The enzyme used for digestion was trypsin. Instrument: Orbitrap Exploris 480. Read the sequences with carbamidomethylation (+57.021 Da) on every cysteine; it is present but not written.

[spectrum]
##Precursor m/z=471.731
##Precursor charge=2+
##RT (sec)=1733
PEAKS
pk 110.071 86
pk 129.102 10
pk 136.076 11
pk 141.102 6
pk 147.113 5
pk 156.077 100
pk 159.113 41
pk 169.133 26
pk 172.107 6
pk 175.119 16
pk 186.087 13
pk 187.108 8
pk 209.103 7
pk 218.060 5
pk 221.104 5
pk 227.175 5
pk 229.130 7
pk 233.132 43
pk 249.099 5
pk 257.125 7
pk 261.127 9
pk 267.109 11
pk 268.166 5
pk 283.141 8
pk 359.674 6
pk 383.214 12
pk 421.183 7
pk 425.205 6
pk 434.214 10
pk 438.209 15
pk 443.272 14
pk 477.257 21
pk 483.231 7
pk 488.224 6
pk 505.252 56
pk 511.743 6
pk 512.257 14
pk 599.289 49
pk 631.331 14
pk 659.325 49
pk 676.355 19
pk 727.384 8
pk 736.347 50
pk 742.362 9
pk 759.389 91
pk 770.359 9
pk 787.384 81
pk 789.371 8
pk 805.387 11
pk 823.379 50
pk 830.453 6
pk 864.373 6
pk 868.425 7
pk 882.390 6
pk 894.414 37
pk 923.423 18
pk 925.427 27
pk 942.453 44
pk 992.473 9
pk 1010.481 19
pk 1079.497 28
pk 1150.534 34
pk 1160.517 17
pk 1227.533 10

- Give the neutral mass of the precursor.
  941.447 Da = 2 × (m/z − 1.00728).

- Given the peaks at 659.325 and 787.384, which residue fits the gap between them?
  Spacing 128.059 -> glutamine (Q), residue mass 128.059.

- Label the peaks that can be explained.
  y1 (156.077); a7 (759.389); imm(H) (110.071); b7 (787.384); b4 (505.252); b6 (659.325); prec (942.453); a4 (477.257); y4 (438.209); a6 (631.331); imm(Y) (136.076); y2-NH3 (267.109); b3 (434.214); b7-NH3 (770.359); int. PGQ (283.141); y4-NH3 (421.183); b4-NH3 (488.224)

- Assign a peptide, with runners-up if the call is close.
  RNYAPGQH - 90%

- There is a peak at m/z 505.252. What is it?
  The m/z 505.252 peak is b4, meaning the first 4 residues (RNYA), charge 1+.

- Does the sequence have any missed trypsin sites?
  The number of missed sites is 1: after R1.

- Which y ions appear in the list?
  y1 and y4.